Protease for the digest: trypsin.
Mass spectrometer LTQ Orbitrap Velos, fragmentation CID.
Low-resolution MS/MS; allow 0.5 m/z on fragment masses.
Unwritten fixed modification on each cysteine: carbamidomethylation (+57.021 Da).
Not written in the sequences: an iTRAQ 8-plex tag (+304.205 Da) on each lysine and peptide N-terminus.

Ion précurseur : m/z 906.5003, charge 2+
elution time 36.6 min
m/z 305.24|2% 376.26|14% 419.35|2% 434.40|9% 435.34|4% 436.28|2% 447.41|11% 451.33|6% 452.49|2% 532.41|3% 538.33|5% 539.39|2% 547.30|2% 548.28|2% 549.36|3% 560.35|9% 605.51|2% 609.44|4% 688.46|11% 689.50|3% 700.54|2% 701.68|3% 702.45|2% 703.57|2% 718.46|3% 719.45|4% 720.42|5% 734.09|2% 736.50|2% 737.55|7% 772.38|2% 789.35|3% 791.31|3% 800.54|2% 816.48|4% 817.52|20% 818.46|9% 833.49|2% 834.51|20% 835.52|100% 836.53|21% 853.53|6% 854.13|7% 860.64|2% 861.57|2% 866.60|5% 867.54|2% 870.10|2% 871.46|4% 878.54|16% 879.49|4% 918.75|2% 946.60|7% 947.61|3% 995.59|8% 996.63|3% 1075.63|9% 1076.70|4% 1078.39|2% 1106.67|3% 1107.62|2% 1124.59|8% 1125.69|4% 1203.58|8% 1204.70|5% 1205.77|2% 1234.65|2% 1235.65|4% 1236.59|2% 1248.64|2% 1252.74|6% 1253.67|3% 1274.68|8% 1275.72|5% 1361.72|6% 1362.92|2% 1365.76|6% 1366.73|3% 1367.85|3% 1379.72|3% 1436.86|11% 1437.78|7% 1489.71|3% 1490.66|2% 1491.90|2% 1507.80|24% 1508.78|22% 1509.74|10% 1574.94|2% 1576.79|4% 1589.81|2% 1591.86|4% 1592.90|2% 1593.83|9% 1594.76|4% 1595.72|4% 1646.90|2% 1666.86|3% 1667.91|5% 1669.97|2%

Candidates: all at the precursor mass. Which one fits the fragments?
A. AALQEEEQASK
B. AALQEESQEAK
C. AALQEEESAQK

Chosen: A (AALQEEEQASK). How many b and y ions match? 21 for A, 15 for B and 17 for C.

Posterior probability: 99%
Annotated peaks: 451.33 (y1 +K) | 538.33 (y2 +S) | 609.44 (y3 +A) | 737.55 (y4 +Q) | 866.60 (y5 +E) | 995.59 (y6 +E) | 1124.59 (y7 +E) | 1252.74 (y8 +Q) | 1365.76 (y9 +L) | 1436.86 (y10 +A) | 376.26 (b1 +A) | 447.41 (b2 +A) | 560.35 (b3 +L) | 688.46 (b4 +Q) | 817.52 (b5 +E) | 946.60 (b6 +E) | 1075.63 (b7 +E) | 1203.58 (b8 +Q) | 1274.68 (b9 +A) | 1361.72 (b10 +S) | 720.42 (y4-NH3) | 1106.67 (y7-H2O) | 1234.65 (y8-H2O) | 1235.65 (y8-NH3) | 419.35 (a2) | 532.41 (a3) | 452.49 (y1 isotope) | 539.39 (y2 isotope) | 689.50 (b4 isotope) | 818.46 (b5 isotope) | 867.54 (y5 isotope) | 947.61 (b6 isotope) | 996.63 (y6 isotope) | 1076.70 (b7 isotope) | 1125.69 (y7 isotope) | 1204.70 (b8 isotope) | 1236.59 (y8-NH3 isotope) | 1253.67 (y8 isotope) | 1275.72 (b9 isotope) | 1362.92 (b10 isotope) | 1366.73 (y9 isotope) | 1437.78 (y10 isotope)